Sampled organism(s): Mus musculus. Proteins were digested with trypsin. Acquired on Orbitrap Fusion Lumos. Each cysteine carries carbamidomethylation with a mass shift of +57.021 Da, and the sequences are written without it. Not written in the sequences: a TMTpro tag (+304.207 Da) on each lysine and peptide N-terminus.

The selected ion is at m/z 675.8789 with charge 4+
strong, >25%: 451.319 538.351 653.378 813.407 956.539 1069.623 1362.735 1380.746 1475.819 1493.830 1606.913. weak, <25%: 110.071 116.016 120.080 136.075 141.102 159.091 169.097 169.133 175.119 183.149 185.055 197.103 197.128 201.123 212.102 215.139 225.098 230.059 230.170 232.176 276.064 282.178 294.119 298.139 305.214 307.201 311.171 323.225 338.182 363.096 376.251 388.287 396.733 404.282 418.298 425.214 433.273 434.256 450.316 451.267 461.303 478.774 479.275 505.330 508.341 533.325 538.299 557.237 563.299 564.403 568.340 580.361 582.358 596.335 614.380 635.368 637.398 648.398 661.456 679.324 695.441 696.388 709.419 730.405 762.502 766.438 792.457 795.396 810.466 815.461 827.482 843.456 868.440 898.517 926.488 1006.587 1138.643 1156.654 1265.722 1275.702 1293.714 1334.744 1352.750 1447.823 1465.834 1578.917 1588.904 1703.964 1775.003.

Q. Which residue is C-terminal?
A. It is lysine (K).

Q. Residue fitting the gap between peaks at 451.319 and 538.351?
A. A difference of 87.032 is observed; it matches serine (S), residue mass 87.032.

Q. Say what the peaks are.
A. 451.319 y(1) +K, 538.351 y(2) +S, 653.378 y(3) +D, 813.407 y(4) +C, 926.488 y(5) +L, 418.298 b(1) +L, 533.325 b(2) +D, 696.388 b(3) +Y, 843.456 b(4) +F, 956.539 b(5) +L, 1069.623 b(6) +L, 1156.654 b(7) +S, 1293.714 b(8) +H, 1380.746 b(9) +S, 1493.830 b(10) +L, 1606.913 b(11) +L, 1703.964 b(12) +P, 1775.003 b(13) +A, 635.368 y(3)-H2O, 795.396 y(4)-H2O, 1138.643 b(7)-H2O, 1275.702 b(8)-H2O, 1362.735 b(9)-H2O, 1475.819 b(10)-H2O, 1588.904 b(11)-H2O, 505.330 a(2), 815.461 a(4), 1265.722 a(8), 1352.750 a(9), 1465.834 a(10), 1578.917 a(11), 141.102 int. PA-CO, 169.097 int. PA, 197.103 int. SH-CO, 201.123 int. LS, 225.098 int. SH, 276.064 int. CD, 338.182 int. LSH, 363.096 int. CDS, 425.214 int. LSHS, 451.267 int. LLSH, 557.237 int. PALCD, 110.071 imm(H), 120.080 imm(F), 136.075 imm(Y), 305.214 cleaved tag

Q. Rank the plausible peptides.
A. LDYFLLSHSLLPALCDSK
Estimated confidence: firm

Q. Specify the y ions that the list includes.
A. y1, y2, y3, y4 and y5.

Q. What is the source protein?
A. DNA repair nuclease/redox regulator APEX1 (Apex1, P28352), residues 281 to 298.

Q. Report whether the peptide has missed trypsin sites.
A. None were missed.